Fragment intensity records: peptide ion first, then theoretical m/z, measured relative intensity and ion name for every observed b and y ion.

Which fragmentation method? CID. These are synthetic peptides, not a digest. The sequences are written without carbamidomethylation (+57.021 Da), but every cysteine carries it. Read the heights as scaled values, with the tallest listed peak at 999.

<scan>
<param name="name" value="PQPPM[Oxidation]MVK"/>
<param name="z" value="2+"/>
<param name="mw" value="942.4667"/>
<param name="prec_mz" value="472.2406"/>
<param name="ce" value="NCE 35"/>
<MZ>226.119 359.685 621.310 718.363</MZ>
<RelativeIntensity>380 50 20 999</RelativeIntensity>
<assignment>"b2" "y6++" "y5" "y6"</assignment>
</scan>

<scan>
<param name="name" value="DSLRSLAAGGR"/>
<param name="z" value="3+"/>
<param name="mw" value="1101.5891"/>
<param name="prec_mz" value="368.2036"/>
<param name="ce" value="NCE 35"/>
<MZ>175.119 180.603 203.066 216.122 232.140 236.629 272.664 280.145 289.162 316.150 336.687 360.199 372.206 394.230 407.725 431.236 436.235 450.772 464.746 472.251 494.288 544.320 559.283 672.367 743.405</MZ>
<RelativeIntensity>98 195 98 315 65 11 33 22 858 43 912 630 33 250 739 999 119 717 33 98 43 33 33 174 119</RelativeIntensity>
<assignment>"y1" "y4++" "b2" "y5++" "y2" "b4++" "y6++" "b5++" "y3" "b3" "b6++" "y4" "b7++" "y8++" "b8++" "y5" "b9++" "y9++" "b10++" "b4" "y10++" "y6" "b5" "b6" "b7"</assignment>
</scan>

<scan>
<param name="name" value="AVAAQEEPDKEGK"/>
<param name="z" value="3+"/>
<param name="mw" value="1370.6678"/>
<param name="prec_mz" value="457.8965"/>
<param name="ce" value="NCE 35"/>
<MZ>171.113 242.150 401.701 530.251 565.770 601.288 650.823</MZ>
<RelativeIntensity>80 10 20 30 50 999 10</RelativeIntensity>
<assignment>"b2" "b3" "y7++" "y9++" "y10++" "y11++" "y12++"</assignment>
</scan>

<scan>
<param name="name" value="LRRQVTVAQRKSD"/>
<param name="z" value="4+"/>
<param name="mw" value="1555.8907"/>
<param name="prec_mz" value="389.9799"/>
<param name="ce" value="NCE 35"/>
<MZ>134.045 213.650 221.077 252.161 253.140 270.192 277.680 308.863 327.214 351.549 352.688 377.738 402.222 403.583 426.294 427.272 429.909 446.281 452.746 462.791 475.292 481.943 502.280 526.820 566.309 633.331</MZ>
<RelativeIntensity>48 48 48 32 16 16 32 16 32 81 177 193 32 145 32 338 48 999 258 161 226 790 64 16 32 16</RelativeIntensity>
<assignment>"y1" "b3++" "y2" "b6+++" "y4++" "b2" "b4++" "b8+++" "b5++" "b9+++" "y6++" "b6++" "y7++" "b10+++" "b3" "b7++" "y11+++" "b11+++" "y8++" "b8++" "b12+++" "y12+++" "y9++" "b9++" "y10++" "y5"</assignment>
</scan>

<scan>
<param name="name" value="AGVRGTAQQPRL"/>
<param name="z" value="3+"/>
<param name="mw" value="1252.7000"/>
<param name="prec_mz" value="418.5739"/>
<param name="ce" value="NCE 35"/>
<MZ>129.066 193.132 257.161 271.656 288.203 307.174 321.190 356.709 371.204 384.235 385.256 407.233 435.743 513.314 542.305 561.810 563.328 591.839 613.342 641.373 741.400 869.459 870.479</MZ>
<RelativeIntensity>10 60 30 10 20 70 110 70 450 30 999 340 350 589 70 90 90 70 200 60 70 30 10</RelativeIntensity>
<assignment>"b2" "y3++" "y4++" "b6++" "y2" "b7++" "y5++" "y6++" "b8++" "b4" "y3" "y7++" "y8++" "y4" "b6" "b11++" "y10++" "y11++" "b7" "y5" "b8" "b9" "y8"</assignment>
</scan>